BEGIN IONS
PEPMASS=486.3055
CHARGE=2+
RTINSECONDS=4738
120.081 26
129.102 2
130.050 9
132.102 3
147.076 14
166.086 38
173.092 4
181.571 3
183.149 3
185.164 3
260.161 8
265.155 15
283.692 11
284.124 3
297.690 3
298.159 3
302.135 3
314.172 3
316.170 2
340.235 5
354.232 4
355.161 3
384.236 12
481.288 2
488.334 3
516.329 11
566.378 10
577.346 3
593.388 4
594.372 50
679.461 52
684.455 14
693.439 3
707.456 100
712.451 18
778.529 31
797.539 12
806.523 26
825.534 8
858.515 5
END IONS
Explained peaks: 166.086 [y1] | 265.155 [y2] | 858.515 [y7] | 384.236 [b3] | 481.288 [b4] | 594.372 [b5] | 297.690 [b5(2+)] | 707.456 [b6] | 354.232 [b6(2+)] | 806.523 [b7] | 577.346 [b5-NH3] | 566.378 [a5] | 679.461 [a6] | 778.529 [a7] | 120.081 [immonium F]
Candidates, best first:
#1 INRPIIVF | near certain
Modifications: none; Precursor error: +0.1 ppm; Explained intensity: 71%; Bond coverage: 6 of 7; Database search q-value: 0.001; Protein match: Fascin (FSCN1, Q16658); Taxon: Homo sapiens; Observed mass: 970.596 Da

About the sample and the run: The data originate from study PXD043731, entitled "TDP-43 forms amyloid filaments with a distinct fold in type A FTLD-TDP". The material is from Homo sapiens. The protease used was chymotrypsin. The peptide ions were fragmented by HCD; the mass spectrometer was Orbitrap Eclipse.